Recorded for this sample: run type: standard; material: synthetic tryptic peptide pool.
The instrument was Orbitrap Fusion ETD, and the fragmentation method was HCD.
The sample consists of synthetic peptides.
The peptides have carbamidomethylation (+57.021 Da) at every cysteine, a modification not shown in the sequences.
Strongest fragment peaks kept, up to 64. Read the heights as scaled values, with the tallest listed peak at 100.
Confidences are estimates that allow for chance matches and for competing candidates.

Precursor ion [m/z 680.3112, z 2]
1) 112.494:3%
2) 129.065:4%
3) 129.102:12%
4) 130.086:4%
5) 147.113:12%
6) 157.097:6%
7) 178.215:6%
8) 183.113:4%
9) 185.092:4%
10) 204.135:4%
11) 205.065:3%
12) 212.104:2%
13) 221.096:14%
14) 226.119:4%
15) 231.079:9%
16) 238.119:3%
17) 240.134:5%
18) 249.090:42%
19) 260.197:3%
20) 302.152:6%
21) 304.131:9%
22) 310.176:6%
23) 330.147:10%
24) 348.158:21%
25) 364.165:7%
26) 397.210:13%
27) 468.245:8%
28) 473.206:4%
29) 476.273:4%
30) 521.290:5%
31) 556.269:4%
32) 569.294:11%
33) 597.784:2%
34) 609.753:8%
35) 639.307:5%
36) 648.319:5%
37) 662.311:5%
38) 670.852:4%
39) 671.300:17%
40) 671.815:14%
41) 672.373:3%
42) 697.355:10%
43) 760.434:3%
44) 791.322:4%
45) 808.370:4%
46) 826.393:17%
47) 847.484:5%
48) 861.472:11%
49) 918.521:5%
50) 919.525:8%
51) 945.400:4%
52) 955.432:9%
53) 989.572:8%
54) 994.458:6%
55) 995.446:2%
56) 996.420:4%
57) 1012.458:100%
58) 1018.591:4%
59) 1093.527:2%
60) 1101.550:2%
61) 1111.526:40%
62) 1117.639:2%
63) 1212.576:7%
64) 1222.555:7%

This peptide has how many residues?
Residues: 12.

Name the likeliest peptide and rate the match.
M[Oxidation]TVGEEQTASYK
Est. probability: 99%
Not ruled out: none found

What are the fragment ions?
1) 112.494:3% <unknown>
2) 129.065:4% <unknown>
3) 129.102:12% <y1-H2O>
4) 130.086:4% <y1-NH3>
5) 147.113:12% <y1>
6) 157.097:6% <internal VG>
7) 178.215:6% <unknown>
8) 183.113:4% <unknown>
9) 185.092:4% <b2-CH4SO>
10) 204.135:4% <unknown>
11) 205.065:3% <unknown>
12) 212.104:2% <unknown>
13) 221.096:14% <a2>
14) 226.119:4% <unknown>
15) 231.079:9% <b2-H2O>
16) 238.119:3% <unknown>
17) 240.134:5% <unknown>
18) 249.090:42% <b2>
19) 260.197:3% <unknown>
20) 302.152:6% <unknown>
21) 304.131:9% <unknown>
22) 310.176:6% <y2>
23) 330.147:10% <b3-H2O>
24) 348.158:21% <b3>
25) 364.165:7% <unknown>
26) 397.210:13% <y3>
27) 468.245:8% <y4>
28) 473.206:4% <unknown>
29) 476.273:4% <unknown>
30) 521.290:5% <unknown>
31) 556.269:4% <y10^2>
32) 569.294:11% <y5>
33) 597.784:2% <y11-H2O^2>
34) 609.753:8% <unknown>
35) 639.307:5% <unknown>
36) 648.319:5% <precursor-CH4SO^2>
37) 662.311:5% <unknown>
38) 670.852:4% <unknown>
39) 671.300:17% <precursor-H2O^2>
40) 671.815:14% <unknown>
41) 672.373:3% <unknown>
42) 697.355:10% <y6>
43) 760.434:3% <unknown>
44) 791.322:4% <b7>
45) 808.370:4% <unknown>
46) 826.393:17% <y7>
47) 847.484:5% <unknown>
48) 861.472:11% <unknown>
49) 918.521:5% <unknown>
50) 919.525:8% <unknown>
51) 945.400:4% <b9-H2O>
52) 955.432:9% <y8>
53) 989.572:8% <unknown>
54) 994.458:6% <y9-H2O>
55) 995.446:2% <y9-H2O 13C>
56) 996.420:4% <unknown>
57) 1012.458:100% <y9>
58) 1018.591:4% <unknown>
59) 1093.527:2% <y10-H2O>
60) 1101.550:2% <unknown>
61) 1111.526:40% <y10>
62) 1117.639:2% <unknown>
63) 1212.576:7% <y11>
64) 1222.555:7% <unknown>

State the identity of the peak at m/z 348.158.
m/z 348.158 is due to b3, that is, the first 3 residues (MTV), charge 1+.

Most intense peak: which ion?
mz=1012.458; ion=y9; description=the last 9 residues (GEEQTASYK), charge 1+

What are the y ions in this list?
y1, y2, y3, y4, y5, y6, y7, y8, y9, y10 and y11.